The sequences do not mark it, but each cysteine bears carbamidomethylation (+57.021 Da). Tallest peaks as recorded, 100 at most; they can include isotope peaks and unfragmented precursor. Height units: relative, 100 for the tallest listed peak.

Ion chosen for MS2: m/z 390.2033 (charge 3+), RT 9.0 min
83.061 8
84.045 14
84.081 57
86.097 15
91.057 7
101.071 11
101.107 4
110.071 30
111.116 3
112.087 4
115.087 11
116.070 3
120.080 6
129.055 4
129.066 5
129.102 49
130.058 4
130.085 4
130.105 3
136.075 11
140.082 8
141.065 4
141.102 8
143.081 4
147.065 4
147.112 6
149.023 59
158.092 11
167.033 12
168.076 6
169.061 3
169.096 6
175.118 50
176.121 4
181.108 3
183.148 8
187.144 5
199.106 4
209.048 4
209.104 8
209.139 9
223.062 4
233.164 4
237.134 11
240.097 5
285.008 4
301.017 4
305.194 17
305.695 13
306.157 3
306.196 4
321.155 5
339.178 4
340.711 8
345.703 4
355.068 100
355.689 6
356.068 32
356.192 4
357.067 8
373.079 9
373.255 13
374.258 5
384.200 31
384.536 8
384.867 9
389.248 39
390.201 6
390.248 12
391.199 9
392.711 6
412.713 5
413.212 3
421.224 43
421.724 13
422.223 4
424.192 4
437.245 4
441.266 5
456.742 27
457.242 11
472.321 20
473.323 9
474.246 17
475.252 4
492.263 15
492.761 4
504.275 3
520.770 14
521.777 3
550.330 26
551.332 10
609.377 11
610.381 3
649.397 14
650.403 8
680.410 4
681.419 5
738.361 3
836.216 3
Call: QGAAGGPRPMAR
Confidence in the match: 0.99
Close rivals: none found
Molecular formula: C47H81N19O14S
Calculated monoisotopic mass: 1167.5931 Da
Bonds covered: 7 of 11
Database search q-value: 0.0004
Source protein: CinA-like protein (cinA, A0A0K2GDC1)
Protein positions: 183-194
Annotated peaks: 175.118 is y1, 421.224 is y8++, 384.200 is precursor-H2O+++, 456.742 is y9++, 474.246 is y4, 492.263 is y10++, 84.045 is Imm-Q-NH3, 520.770 is y11++, 421.724 is y8++ 13C, 158.092 is a2, 101.071 is a1, 457.242 is y9++ 13C, 384.867 is precursor-H2O+++ 13C2, 384.536 is precursor-H2O+++ 13C, 390.201 is precursor+++, 392.711 is y7++, 355.689 is y6-NH3++, 168.076 is b2-H2O, 240.097 is b3-NH3, 412.713 is y8-NH3++, 492.761 is y10++ 13C, 356.192 is y6-NH3++ 13C, 176.121 is y1 13C, 112.087 is Imm-R-NH3, 475.252 is y4 13C, 424.192 is b6-H2O, 422.223 is y8++ 13C2, 339.178 is b8-H2O++, 169.061 is b2-NH3, 413.212 is y8-NH3++ 13C

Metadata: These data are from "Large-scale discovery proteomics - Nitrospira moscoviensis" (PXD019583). Biological source: Nitrospira moscoviensis. The sample: run type: fraction series; strain: M-1; genome: NZ_CP011801.1; material: cells; medium: NOB mineral salts medium with nitrite; setting: membrane bioreactor, steady state; extract: soluble protein fraction, high pH reversed-phase fractionated; fraction: high pH fraction 3. The protein sample was treated with trypsin for digestion. Measured on Q Exactive.